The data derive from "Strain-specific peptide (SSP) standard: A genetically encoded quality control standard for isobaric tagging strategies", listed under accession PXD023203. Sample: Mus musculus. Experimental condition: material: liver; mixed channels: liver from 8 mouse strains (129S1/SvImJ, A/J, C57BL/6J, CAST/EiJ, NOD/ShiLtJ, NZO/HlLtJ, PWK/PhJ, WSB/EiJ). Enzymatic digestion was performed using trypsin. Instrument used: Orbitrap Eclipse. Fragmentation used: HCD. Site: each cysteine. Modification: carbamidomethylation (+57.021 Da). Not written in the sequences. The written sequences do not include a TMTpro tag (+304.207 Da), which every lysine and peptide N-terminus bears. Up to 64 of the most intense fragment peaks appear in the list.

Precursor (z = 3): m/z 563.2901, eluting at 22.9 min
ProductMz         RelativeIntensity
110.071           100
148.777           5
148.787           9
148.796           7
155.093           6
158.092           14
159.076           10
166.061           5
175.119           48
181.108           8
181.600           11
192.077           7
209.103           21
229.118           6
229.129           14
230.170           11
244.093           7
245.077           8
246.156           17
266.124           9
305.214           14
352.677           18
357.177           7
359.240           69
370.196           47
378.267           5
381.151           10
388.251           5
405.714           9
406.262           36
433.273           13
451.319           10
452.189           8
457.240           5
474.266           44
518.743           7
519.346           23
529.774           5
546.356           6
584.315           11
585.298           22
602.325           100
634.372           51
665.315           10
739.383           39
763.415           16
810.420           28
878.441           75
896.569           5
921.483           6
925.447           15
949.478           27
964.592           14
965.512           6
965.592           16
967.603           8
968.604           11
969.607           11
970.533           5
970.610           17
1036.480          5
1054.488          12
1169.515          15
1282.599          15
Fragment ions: Imm-H = 110.071 | y1-NH3 = 158.092 | y1 = 175.119 | AH-CO internal = 181.108 | AH internal = 209.103 | LD internal = 229.118 | y2-NH3 = 229.129 | QD internal = 244.093 | DE internal = 245.077 | y2 = 246.156 | HQ internal = 266.124 | whole tag = 305.214 | QDI internal = 357.177 | y3 = 359.240 | y6++ = 370.196 | a1 = 378.267 | HQD internal = 381.151 | y7++ = 405.714 | b1 = 406.262 | DAHQ internal = 452.189 | y4-NH3 = 457.240 | y4 = 474.266 | y9-H2O++ = 518.743 | b2 = 519.346 | y5-H2O = 584.315 | y5-NH3 = 585.298 | y5 = 602.325 | b3 = 634.372 | b9++ = 665.315 | y6 = 739.383 | b4 = 763.415 | y7 = 810.420 | b5 = 878.441 | a6 = 921.483 | y8 = 925.447 | b6 = 949.478 | y9-H2O = 1036.480 | y9 = 1054.488 | y10 = 1169.515 | y11 = 1282.599
Hits:
#1 TLDEDAHQDIAR [very high, 99%]
Formula: C64[13C]7H115N19[15N]2O26; Error: -0.8 ppm; Cleavages seen: 11 of 11; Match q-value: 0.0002; Protein: Phenazine biosynthesis-like domain-containing protein 2 (Pbld2, Q9CXN7); Protein positions: 29-40; Taxon: Mus musculus; Neutral mass: 1686.848 Da